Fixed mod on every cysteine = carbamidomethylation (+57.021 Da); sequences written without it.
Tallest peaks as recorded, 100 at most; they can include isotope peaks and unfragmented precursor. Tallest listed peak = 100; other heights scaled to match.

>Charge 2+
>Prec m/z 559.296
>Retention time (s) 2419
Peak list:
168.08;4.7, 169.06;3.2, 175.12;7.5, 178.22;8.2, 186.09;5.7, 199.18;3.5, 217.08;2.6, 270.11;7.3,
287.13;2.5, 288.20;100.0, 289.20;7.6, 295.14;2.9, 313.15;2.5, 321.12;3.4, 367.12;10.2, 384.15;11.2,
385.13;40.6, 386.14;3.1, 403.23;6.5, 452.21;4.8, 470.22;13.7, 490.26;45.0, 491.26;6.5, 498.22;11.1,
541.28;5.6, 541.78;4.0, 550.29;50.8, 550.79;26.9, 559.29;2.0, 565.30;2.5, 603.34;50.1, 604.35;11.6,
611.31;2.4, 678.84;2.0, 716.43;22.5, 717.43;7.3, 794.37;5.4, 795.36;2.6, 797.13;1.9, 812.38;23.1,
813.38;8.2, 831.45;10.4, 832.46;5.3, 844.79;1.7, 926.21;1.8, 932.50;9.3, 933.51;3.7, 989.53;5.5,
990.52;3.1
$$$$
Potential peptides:
1. QGTDLLSDIR, near certain, 99%
Formula: C46H80N14O18; Calculated mass: 1116.5775 Da; Intensity explained: 86%; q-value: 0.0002; Neutral mass: 1116.577 Da; Stretches of unproven order: none
Peak labels:
y1	175.12
y2	288.20
y3	403.23
y4	490.26
y5	603.34
y6	716.43
y7	831.45
y8	932.50
y9	989.53
b2	186.09
b3	287.13
b2-H2O	168.08
b2-NH3	169.06
b3-NH3	270.11
b4-H2O	384.15
b4-NH3	385.13
b5-NH3	498.22
b8-H2O	812.38
precursor-H2O^2+	550.29
int TD	217.08
y2 isotope	289.20
b4-NH3 isotope	386.14
y4 isotope	491.26
precursor-H2O^2+ isotope	550.79
y5 isotope	604.35
y6 isotope	717.43
b8-H2O isotope	813.38
y7 isotope	832.46
y8 isotope	933.51
y9 isotope	990.52

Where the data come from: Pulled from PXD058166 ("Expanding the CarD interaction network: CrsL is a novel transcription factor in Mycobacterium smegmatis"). The sample derives from Mycolicibacterium smegmatis. Sample conditions: material: cells; genotype: wild type (untagged); time: stationary phase (24 h); medium: Middlebrook 7H9 with 0.2% glycerol and 0.05% Tween 80; extract: anti-FLAG immunoprecipitation eluate. Digestion of the proteins employed trypsin. Fragmentation was carried out by HCD, with Orbitrap Fusion Lumos as the instrument.